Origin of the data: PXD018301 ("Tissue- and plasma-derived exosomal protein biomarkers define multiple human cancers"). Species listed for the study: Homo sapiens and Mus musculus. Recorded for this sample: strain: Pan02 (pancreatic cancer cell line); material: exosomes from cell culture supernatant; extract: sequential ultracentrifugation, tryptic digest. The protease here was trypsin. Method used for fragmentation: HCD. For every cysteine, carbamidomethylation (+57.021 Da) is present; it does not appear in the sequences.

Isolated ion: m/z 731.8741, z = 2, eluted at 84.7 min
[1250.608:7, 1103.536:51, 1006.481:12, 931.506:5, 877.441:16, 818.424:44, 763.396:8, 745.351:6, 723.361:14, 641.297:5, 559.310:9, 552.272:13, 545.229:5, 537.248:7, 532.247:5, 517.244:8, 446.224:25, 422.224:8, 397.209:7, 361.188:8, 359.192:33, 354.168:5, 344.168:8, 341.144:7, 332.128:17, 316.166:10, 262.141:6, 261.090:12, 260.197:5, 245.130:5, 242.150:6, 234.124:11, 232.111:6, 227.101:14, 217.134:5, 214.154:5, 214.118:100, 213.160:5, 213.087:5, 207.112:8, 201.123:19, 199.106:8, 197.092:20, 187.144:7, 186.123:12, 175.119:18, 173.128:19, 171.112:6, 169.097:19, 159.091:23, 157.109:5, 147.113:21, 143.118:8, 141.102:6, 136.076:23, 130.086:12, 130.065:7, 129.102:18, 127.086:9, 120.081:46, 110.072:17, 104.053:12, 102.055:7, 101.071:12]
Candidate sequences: {"RSAICIQSWWR": "60%"}
Annotation: y1 +R at 175.119 | y1-H2O at 157.109 | y2-NH3 at 344.168 | y5-NH3 at 745.351 | precursor-NH3²⁺ at 723.361 | immonium Q at 101.071 | immonium W at 159.091